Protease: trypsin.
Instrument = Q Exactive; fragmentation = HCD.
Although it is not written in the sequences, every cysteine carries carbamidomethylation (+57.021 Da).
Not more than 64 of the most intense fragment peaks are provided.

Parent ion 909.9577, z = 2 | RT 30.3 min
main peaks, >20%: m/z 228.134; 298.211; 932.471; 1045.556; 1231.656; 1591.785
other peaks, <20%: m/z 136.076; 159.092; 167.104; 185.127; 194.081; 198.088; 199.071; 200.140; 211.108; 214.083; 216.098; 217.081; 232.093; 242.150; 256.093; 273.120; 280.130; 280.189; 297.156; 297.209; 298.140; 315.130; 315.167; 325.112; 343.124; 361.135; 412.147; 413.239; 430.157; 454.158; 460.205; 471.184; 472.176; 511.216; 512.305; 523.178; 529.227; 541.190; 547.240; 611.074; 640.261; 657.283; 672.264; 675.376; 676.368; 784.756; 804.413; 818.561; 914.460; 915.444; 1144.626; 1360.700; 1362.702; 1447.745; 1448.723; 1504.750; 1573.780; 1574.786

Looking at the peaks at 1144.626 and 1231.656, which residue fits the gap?
The gap equals 87.030 and corresponds to serine (S), which has a residue mass of 87.032.

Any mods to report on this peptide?
Yes, this peptide carries a heavy SILAC label on R16.

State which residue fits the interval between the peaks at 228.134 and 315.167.
The spacing of 87.033 matches serine (S), whose residue mass is 87.032.

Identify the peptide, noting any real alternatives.
VQSGSESVIQEYVDLR[Label:13C(6)15N(4)]
Conf.: confident, 99%

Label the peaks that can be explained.
185.13 = y1 | 298.21 = y2 | 413.24 = y3 | 512.31 = y4 | 675.38 = y5 | 804.41 = y6 | 932.47 = y7 | 1045.56 = y8 | 1144.63 = y9 | 1231.66 = y10 | 1360.70 = y11 | 1504.75 = y13 | 1591.79 = y14 | 228.13 = b2 | 315.17 = b3 | 914.46 = y7-H2O | 915.44 = y7-NH3 | 1573.78 = y14-H2O | 211.11 = b2-NH3 | 297.16 = b3-H2O | 298.14 = b3-NH3 | 657.28 = b7-H2O | 200.14 = a2 | 198.09 = internal-QS-H2O | 199.07 = internal-SE-H2O | 214.08 = internal-SGS-H2O | 216.10 = internal-QS | 217.08 = internal-SE | 232.09 = internal-SGS | 242.15 = internal-IQ | 273.12 = internal-QSG | 361.14 = internal-SGSE | 136.08 = immonium Y | 1574.79 = y14-H2O isotope

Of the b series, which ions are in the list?
b2 and b3.

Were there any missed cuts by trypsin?
Zero.

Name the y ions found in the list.
y1, y2, y3, y4, y5, y6, y7, y8, y9, y10, y11, y13 and y14.